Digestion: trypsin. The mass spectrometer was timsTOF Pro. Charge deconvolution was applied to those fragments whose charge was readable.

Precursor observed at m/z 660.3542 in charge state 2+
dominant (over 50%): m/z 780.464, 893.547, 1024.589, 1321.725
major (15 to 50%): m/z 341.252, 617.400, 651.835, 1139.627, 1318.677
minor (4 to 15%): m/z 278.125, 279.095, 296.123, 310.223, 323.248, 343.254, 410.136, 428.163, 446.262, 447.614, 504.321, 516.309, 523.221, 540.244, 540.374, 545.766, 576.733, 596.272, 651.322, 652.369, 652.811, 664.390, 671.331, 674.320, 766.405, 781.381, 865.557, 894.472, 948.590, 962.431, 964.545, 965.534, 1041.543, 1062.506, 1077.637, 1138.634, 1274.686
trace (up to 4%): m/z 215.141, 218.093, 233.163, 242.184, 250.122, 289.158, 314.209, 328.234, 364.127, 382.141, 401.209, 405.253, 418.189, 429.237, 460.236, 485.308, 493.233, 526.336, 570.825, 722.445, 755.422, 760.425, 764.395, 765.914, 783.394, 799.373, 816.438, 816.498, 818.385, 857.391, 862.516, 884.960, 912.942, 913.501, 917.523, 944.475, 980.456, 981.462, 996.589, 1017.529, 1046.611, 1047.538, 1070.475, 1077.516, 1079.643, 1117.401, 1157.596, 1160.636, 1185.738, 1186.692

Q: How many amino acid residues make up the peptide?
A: Peptide length = 10 residues.

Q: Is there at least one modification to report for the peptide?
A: No, none to report.

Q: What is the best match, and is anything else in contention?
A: KLVYLYLMNY (high, 99%)

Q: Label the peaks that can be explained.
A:
242.184 → b2
279.095 → y2-NH3
296.123 → y2
323.248 → b3-H2O
341.252 → b3
410.136 → y3-NH3
504.321 → b4
523.221 → y4-NH3
540.244 → y4
617.400 → b5
651.835 → p-NH3^2+
780.464 → b6
799.373 → y6-NH3
865.557 → a7
893.547 → b7
962.431 → y7-NH3
996.589 → a8
1024.589 → b8
1138.634 → b9